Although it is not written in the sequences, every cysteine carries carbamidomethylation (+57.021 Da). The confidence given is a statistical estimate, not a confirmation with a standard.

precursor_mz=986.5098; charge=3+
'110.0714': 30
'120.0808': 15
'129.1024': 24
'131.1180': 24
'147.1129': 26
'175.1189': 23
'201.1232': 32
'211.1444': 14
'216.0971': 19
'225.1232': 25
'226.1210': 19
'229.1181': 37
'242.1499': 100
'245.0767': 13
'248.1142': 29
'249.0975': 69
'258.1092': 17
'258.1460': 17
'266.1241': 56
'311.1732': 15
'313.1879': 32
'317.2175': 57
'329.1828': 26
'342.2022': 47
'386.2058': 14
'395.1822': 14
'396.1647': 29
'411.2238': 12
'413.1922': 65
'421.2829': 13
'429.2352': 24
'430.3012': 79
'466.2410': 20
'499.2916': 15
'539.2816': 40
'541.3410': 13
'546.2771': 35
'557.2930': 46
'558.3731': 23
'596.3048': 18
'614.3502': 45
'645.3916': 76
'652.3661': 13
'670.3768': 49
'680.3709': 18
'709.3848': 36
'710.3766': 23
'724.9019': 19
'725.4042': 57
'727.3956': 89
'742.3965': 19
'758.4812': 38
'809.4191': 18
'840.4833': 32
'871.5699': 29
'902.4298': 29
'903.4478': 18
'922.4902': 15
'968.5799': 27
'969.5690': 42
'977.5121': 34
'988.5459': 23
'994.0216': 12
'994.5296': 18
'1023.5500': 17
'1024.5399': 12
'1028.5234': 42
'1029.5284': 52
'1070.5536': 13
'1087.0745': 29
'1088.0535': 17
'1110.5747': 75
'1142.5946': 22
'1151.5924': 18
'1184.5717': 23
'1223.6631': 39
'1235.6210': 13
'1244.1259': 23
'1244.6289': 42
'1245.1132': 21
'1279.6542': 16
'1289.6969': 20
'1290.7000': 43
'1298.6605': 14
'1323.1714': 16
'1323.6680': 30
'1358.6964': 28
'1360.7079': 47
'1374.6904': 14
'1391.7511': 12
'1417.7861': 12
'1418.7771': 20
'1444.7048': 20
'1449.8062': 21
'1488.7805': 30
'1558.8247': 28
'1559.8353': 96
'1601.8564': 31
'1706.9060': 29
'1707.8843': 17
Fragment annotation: y1 = 175.1189, y3 = 466.2410, y5 = 680.3709, y6 = 809.4191, y7 = 922.4902, y8 = 1023.5500, y9 = 1110.5747, y10 = 1223.6631, y11 = 1360.7079, y12 = 1488.7805, y13 = 1601.8564, y17++ = 994.0216, y19++ = 1087.0745, y22++ = 1244.1259, y23++ = 1279.6542, y24++ = 1323.1714, y25++ = 1358.6964, b2 = 242.1499, b3 = 313.1879, y20-NH3++ = 1142.5946, y22-NH3++ = 1235.6210, b2-NH3 = 225.1232, int SAG = 216.0971, int AGE = 258.1092, int NTI-H2O = 311.1732, int NTI = 329.1828, int GNTI = 386.2058, imm(H) = 110.0714, y17++ isotope = 994.5296, y22++ isotope = 1244.6289, y24++ isotope = 1323.6680
Suggested sequence: LQASAGEQGEGNTILQHISTLETIYQR, 99%
Modifications: none | Chemical formula: C126H205N37O45 | Theoretical neutral mass: 2956.4890 Da | Bond coverage: 17 of 26 | Order taken from the database: L1-Q2, G6-Q8, G9-E10, G11-I14, T23-I24, Y25-Q26

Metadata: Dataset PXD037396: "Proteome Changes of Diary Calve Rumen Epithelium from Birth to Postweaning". The sample under study is from Bos taurus. Sample details: strain: Holstein; material: rumen epithelium. The proteins had been digested by trypsin. The peptide ions were fragmented by HCD; the mass spectrometer was Q Exactive HF.